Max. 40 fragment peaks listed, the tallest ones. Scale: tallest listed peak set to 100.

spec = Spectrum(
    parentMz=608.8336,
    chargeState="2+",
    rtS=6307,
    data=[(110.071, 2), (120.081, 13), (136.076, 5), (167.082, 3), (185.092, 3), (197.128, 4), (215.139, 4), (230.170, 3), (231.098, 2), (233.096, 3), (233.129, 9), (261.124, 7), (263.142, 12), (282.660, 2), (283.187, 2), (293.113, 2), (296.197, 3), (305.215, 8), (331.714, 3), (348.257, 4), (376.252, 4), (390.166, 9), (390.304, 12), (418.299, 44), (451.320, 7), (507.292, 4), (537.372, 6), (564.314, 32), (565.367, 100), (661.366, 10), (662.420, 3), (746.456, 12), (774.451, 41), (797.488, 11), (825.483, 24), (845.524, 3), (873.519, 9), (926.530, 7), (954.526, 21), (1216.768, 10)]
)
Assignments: {"b2": 565.37, "b1": 418.30, "b4": 825.48, "b5": 954.53, "imm F": 120.08, "y2": 263.14, "a1": 390.30, "a4": 797.49, "internal-PYE": 390.17, "internal-PY-CO": 233.13, "tag ion": 305.22, "a5": 926.53, "internal-PY": 261.12, "a2": 537.37, "imm Y": 136.08, "b3": 662.42, "internal-YE": 293.11}
Top candidate: (tmtpro)-IFPYEML - fairly confident
Formula: C53[13C]7H90N8[15N]2O14S; Calculated monoisotopic mass: 1215.6534 Da; Intensity explained: 63%; Backbone bonds with an ion: 5 of 6; Measured neutral mass: 1215.653 Da; Specificity: one end was not made by the enzyme; Order taken from the database: M6-L7

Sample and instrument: The analysed material came from Rattus norvegicus. Recorded for this sample: material: hippocampus; time: young adult (8 weeks old at start); tmt mix: ethanol gavage and water gavage rats; fraction: 10. The protease here was trypsin. Instrument for these spectra: Q Exactive HF.